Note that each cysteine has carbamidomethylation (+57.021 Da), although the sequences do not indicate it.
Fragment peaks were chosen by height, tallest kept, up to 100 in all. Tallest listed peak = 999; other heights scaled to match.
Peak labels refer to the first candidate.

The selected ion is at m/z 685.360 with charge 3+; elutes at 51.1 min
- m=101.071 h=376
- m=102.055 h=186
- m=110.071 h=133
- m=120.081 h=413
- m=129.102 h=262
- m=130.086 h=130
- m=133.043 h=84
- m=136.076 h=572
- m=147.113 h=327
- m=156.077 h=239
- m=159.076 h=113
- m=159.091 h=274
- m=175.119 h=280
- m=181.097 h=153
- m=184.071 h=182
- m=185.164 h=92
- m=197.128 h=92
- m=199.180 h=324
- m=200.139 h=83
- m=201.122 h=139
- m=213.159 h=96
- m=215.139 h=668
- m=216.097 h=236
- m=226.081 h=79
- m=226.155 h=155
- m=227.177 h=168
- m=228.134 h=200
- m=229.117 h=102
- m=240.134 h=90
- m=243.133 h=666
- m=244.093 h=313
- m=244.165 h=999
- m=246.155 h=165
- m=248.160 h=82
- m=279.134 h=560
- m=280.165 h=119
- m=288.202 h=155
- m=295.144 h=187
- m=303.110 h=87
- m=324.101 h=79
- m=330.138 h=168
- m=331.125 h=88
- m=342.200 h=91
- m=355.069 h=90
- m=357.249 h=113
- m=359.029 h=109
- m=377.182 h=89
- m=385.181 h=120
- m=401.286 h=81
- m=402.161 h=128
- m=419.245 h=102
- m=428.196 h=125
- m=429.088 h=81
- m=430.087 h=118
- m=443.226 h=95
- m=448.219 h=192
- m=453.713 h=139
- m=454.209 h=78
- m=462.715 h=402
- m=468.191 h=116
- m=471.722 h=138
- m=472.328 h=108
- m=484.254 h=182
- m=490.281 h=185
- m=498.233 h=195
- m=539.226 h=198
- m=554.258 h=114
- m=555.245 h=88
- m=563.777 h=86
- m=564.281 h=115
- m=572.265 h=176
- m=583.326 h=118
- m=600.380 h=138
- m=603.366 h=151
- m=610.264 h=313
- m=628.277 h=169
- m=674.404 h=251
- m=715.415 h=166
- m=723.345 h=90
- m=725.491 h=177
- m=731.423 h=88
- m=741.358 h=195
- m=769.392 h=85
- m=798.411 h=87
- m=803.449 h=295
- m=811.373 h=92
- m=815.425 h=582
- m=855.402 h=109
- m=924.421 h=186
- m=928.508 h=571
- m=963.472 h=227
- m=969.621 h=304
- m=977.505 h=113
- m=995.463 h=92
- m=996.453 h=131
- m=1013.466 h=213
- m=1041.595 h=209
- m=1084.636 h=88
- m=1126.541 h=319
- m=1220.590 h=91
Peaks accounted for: 147.113 y1 +K, 244.165 y2 +P, 357.249 y3 +L, 815.425 y7, 928.508 y8 +L, 1041.595 y9 +I, 628.277 b6, 741.358 b7 +L, 855.402 b8 +N, 1013.466 b10 +SA, 129.102 y1-H2O, 130.086 y1-NH3, 226.155 y2-H2O, 468.191 b4-H2O, 539.226 b5-H2O, 610.264 b6-H2O, 723.345 b7-H2O, 924.421 b9-H2O, 995.463 b10-H2O, 996.453 b10-NH3, 102.055 a1, 303.110 internal CAA, 330.138 internal SQN, 428.196 internal PVCA, 443.226 internal SQNL, 101.071 imm Q, 133.043 imm C(cam)
Possible identities:
- EPVCAALNSAILESQNLPK (prob. 99%)
Mods: only the fixed ones
Molecular formula: C88H148N24O30S
Bonds covered: 9 of 18
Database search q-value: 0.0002
Taxon: Homo sapiens
Residues whose order the peaks leave open: E1-A6, S9-A10, E13-N16

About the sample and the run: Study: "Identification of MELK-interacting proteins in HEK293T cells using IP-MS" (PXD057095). Sample origin: Homo sapiens. Proteolytic enzyme: trypsin. Which instrument and fragmentation? Q Exactive HF and HCD.